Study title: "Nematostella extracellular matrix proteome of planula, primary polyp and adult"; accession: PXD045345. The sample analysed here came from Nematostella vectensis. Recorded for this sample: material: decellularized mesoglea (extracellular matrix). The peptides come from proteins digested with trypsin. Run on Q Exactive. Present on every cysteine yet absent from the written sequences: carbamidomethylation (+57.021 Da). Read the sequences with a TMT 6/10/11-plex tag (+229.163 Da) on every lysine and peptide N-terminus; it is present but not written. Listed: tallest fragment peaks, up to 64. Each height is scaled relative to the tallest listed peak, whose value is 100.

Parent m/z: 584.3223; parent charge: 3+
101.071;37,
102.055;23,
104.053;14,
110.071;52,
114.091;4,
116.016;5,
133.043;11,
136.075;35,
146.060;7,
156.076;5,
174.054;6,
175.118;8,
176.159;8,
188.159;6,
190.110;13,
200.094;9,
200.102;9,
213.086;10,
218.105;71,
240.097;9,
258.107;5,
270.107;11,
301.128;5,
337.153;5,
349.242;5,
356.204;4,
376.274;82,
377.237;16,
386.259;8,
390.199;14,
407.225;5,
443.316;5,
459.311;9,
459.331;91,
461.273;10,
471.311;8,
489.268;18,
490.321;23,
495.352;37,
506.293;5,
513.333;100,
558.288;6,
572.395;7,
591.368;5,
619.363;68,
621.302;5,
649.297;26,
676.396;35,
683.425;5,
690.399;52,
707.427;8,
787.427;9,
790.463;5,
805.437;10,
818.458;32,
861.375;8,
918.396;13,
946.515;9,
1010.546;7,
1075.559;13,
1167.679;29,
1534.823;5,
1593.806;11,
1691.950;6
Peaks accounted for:
m/z 376.274: y1
m/z 513.333: y2
m/z 676.396: y3
m/z 805.437: y4
m/z 377.237: b1
m/z 490.321: b2
m/z 619.363: b3
m/z 690.399: b4
m/z 818.458: b5
m/z 946.515: b6
m/z 1075.559: b7
m/z 787.427: y4-H2O
m/z 558.288: y7-NH3++
m/z 349.242: a1
m/z 591.368: a3
m/z 790.463: a5
m/z 200.102: int(AQ)
m/z 240.097: int(QE-H2O)
m/z 258.107: int(QE)
m/z 301.128: int(YH)
m/z 101.071: imm Q
m/z 102.055: imm E
m/z 110.071: imm H
m/z 136.075: imm Y
Candidate peptides:
  FIEAQQEYHK (99%)
Mods: only the fixed ones; Precursor mass error: -0.3 ppm; Matched intensity: 55%; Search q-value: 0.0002; Protein: Rho GTPase-activating protein 44 (NEMVEDRAFT_v1g159777, A7RKJ0); Location: 218-227; Stretches of unproven order: none